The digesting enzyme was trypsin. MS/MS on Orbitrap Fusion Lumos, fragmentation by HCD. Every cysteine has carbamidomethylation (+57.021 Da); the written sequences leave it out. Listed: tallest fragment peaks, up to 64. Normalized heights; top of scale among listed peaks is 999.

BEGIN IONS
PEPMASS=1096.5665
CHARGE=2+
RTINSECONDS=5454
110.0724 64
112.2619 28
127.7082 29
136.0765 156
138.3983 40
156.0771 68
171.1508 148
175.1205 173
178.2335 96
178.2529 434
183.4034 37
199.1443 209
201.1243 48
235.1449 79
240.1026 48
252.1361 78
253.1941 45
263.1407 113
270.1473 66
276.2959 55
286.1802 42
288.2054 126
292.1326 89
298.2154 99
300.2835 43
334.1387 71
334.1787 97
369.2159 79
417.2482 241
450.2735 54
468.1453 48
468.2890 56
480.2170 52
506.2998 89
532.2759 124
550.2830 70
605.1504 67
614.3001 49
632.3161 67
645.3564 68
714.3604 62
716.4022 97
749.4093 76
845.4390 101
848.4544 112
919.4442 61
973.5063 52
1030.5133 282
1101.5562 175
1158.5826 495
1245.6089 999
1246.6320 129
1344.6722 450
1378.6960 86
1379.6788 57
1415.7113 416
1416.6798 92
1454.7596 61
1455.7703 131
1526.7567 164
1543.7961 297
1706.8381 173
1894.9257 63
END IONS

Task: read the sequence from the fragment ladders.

The precursor, m/z 1096.5665 with charge state 2+, has neutral mass 2191.118 Da.

y ladder as read from the C-terminus, with water plus a proton (19.018) as the base:
y1 175.1205: +156.1027 = R
y2 288.2054: +113.0849 = L/I
y3 417.2482: +129.0428 = E
y4 532.2759: +115.0277 = D
y5 645.3564: +113.0805 = L/I
y6 716.4022: +71.0458 = A
y7 845.4390: +129.0368 = E
y8 973.5063: +128.0673 = Q
y9 1030.5133: +57.0070 = G
y10 1101.5562: +71.0429 = A
y11 1158.5826: +57.0264 = G
y12 1245.6089: +87.0263 = S
y13 1344.6722: +99.0633 = V
y14 1415.7113: +71.0391 = A
y16 1706.8381: +291.1268 = a gap, perhaps Q + Y
y18 1894.9257: +188.0876 = a gap, perhaps S + T
The whole peptide (MH+) lies 297.20 above the last y ion, matching a gap of unknown composition

Take a proton (1.007) as the start and read the b series from the N-terminus:
b2 199.1443: +198.1370 = perhaps V + V
b3 298.2154: +99.0711 = V
b 848.4544: +550.2390 = a gap of unknown composition

What the steps support is [gap 198.1370]V[gap 188.0876][gap 291.1268]AVSGAGQEALDELR; they leave the rest open. Leu and Ile weigh the same, so both are written L.

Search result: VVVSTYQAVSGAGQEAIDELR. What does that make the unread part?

198.1370 Da is VV, whose residues add up to 198.137.
188.0876 Da is ST, whose residues add up to 188.080.
291.1268 Da is YQ, whose residues add up to 291.122.
Total: 2191.112 Da calculated, 2191.118 Da from the precursor.

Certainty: 99%
Peaks accounted for: immonium Y = 136.0765, a2 = 171.1508, y1 = 175.1205, b2 = 199.1443, internal-VVS = 286.1802, y2 = 288.2054, internal-YQ = 292.1326, b3 = 298.2154, y3 = 417.2482, b5-H2O = 468.2890, y4 = 532.2759, y12-H2O++ = 614.3001, y5 = 645.3564, y6 = 716.4022, y7 = 845.4390, b8 = 848.4544, y8 = 973.5063, y9 = 1030.5133, y10 = 1101.5562, y11 = 1158.5826, y12 = 1245.6089, y13 = 1344.6722, y14 = 1415.7113, y15-NH3 = 1526.7567, y15 = 1543.7961, y16 = 1706.8381, y18 = 1894.9257